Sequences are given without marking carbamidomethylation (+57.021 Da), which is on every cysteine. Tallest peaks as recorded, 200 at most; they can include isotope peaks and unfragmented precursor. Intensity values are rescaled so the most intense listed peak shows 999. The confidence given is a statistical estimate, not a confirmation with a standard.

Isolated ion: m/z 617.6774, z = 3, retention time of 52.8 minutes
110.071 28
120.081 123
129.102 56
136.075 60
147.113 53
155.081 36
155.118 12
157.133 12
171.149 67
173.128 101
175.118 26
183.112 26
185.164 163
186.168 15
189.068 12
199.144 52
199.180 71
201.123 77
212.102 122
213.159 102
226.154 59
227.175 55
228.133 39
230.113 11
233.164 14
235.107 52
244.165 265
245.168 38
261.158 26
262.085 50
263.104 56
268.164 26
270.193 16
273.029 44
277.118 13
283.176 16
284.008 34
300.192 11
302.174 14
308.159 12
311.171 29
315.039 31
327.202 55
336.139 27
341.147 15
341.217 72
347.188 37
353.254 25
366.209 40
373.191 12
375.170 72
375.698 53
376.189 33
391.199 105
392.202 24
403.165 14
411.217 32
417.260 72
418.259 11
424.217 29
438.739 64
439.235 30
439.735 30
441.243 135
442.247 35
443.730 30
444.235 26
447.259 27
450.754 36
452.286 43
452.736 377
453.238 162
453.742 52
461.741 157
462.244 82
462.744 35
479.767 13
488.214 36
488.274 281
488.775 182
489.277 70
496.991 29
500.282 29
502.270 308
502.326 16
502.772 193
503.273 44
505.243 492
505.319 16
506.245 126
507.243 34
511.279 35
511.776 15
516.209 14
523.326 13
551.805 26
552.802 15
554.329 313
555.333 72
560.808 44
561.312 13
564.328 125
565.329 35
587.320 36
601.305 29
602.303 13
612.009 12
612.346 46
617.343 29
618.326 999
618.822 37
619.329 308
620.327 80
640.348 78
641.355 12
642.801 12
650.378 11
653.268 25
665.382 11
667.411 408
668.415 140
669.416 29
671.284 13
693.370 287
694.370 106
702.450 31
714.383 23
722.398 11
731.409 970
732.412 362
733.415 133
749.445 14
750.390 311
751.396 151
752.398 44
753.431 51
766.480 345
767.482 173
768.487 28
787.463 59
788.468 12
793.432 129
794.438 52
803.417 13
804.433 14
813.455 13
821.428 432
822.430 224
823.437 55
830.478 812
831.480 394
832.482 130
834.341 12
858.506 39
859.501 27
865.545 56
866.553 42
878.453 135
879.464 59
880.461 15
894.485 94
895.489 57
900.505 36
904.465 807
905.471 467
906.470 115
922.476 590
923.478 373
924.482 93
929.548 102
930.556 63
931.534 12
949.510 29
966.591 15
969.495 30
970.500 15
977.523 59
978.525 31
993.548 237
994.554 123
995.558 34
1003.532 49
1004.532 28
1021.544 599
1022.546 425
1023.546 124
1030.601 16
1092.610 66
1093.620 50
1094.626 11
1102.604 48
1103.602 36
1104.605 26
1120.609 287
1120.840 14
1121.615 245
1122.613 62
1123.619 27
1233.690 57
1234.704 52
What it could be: {"RLFFEGATVVILNM(+15.99)PK": "99%"}
Molecular formula: C86H139N21O22S
Precursor neutral mass: 1850.010 Da
Order taken from the database: R1-L2
Ion assignments: F immonium = 120.081, y1-H2O = 129.102, y1 = 147.113, internal-VV-CO = 171.149, internal-TV-CO = 173.128, internal-TV-H2O = 183.112, internal-VI-CO = 185.164, internal-VI-CO isotope = 186.168, internal-VV = 199.144, internal-IL-CO = 199.180, internal-TV = 201.123, internal-GAT-H2O = 212.102, internal-VI = 213.159, y2-H2O = 226.154, internal-IL = 227.175, internal-LN = 228.133, internal-GAT = 230.113, internal-LF-CO = 233.164, y2 = 244.165, y2 isotope = 245.168, internal-LF = 261.158, internal-NM(+15.99) = 262.085, b2 = 270.193, internal-FE = 277.118, internal-TVV = 300.192, y3-CH4SO = 327.202, internal-ILN = 341.217, b5++ = 347.188, y6++ = 366.209, y3-H2O = 373.191, internal-LNM(+15.99) = 375.170, b6++ = 375.698, y3 = 391.199, y3 isotope = 392.202, b7++ = 411.217, b3 = 417.260, y4-CH4SO = 441.243, y4-CH4SO isotope = 442.247, b8-H2O++ = 452.736, b8-H2O++ isotope = 453.238, b8-H2O++ 2nd isotope = 453.742, b8++ = 461.741, b8++ isotope = 462.244, b8++ 2nd isotope = 462.744, y4-NH3 = 488.214, b9-H2O++ = 502.270, b9-H2O++ isotope = 502.772, b9-H2O++ 2nd isotope = 503.273, y4 = 505.243, y4 isotope = 506.245, b9++ = 511.279, b9++ isotope = 511.776, b10-H2O++ = 551.805, y5-CH4SO = 554.329, y5-CH4SO isotope = 555.333, b10++ = 560.808, b10++ isotope = 561.312, b4 = 564.328, b4 isotope = 565.329, y5-NH3 = 601.305, y5-NH3 isotope = 602.303, b12-NH3++ = 665.382, y6-CH4SO = 667.411, y6-CH4SO isotope = 668.415, y6-CH4SO 2nd isotope = 669.416, b5 = 693.370, b5 isotope = 694.370, y6-NH3 = 714.383, b13-NH3++ = 722.398, y6 = 731.409, y6 isotope = 732.412, y6 2nd isotope = 733.415, b6 = 750.390, b6 isotope = 751.396, b6 2nd isotope = 752.398, y7-CH4SO = 766.480, y7-CH4SO isotope = 767.482, y7-CH4SO 2nd isotope = 768.487, a7 = 793.432, a7 isotope = 794.438, b7-H2O = 803.417, b14++ = 804.433, y7-NH3 = 813.455, b7 = 821.428, b7 isotope = 822.430, b7 2nd isotope = 823.437, y7 = 830.478, y7 isotope = 831.480, y7 2nd isotope = 832.482, y8-CH4SO = 865.545, y8-CH4SO isotope = 866.553, a8 = 894.485, a8 isotope = 895.489, b8-H2O = 904.465, b8-H2O isotope = 905.471, b8-H2O 2nd isotope = 906.470, b8 = 922.476, b8 isotope = 923.478, b8 2nd isotope = 924.482, y8 = 929.548, y8 isotope = 930.556, y9-CH4SO = 966.591, a9 = 993.548, a9 isotope = 994.554, a9 2nd isotope = 995.558, b9-H2O = 1003.532, b9-H2O isotope = 1004.532, b9 = 1021.544, b9 isotope = 1022.546, b9 2nd isotope = 1023.546, y9 = 1030.601, a10 = 1092.610, a10 isotope = 1093.620, a10 2nd isotope = 1094.626, b10-H2O = 1102.604, b10-H2O isotope = 1103.602, b10-H2O 2nd isotope = 1104.605, b10 = 1120.609, b10 isotope = 1121.615, b10 2nd isotope = 1122.613, b10 3rd isotope = 1123.619, b11 = 1233.690, b11 isotope = 1234.704

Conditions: Species sampled: Homo sapiens. Digestion enzyme: trypsin. Fragmentation: HCD.